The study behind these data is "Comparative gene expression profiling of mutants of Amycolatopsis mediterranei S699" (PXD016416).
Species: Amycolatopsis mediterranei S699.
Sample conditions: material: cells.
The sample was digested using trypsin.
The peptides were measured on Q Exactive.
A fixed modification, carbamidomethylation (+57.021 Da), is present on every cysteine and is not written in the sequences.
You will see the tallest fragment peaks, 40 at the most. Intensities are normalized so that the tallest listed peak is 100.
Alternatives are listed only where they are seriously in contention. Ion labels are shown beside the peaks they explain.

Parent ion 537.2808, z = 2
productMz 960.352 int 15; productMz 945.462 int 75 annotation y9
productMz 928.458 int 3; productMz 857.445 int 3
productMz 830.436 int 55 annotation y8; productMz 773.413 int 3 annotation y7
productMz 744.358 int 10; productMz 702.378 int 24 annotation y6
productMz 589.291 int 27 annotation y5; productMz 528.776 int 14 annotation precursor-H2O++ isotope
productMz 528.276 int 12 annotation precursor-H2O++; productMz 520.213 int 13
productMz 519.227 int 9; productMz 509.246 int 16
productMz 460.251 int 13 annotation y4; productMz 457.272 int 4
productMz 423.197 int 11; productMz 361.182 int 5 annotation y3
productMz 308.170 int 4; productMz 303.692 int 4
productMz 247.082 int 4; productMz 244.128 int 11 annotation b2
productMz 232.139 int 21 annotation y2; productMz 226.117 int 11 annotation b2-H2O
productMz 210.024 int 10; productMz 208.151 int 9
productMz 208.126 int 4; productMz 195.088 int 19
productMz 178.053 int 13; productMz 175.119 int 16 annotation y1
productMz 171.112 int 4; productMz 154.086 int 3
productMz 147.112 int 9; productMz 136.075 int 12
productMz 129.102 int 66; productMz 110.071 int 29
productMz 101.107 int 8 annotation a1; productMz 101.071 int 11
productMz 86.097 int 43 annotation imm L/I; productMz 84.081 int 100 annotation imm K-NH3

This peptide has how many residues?
10 residues long.

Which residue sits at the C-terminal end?
R, that is, arginine.

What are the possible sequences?
KDGAIEVEGR
Confidence: 0.99
Alternatives: none in contention

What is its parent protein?
Translation initiation factor IF-1 (infA, A0A9R0U641), residues 4 to 13.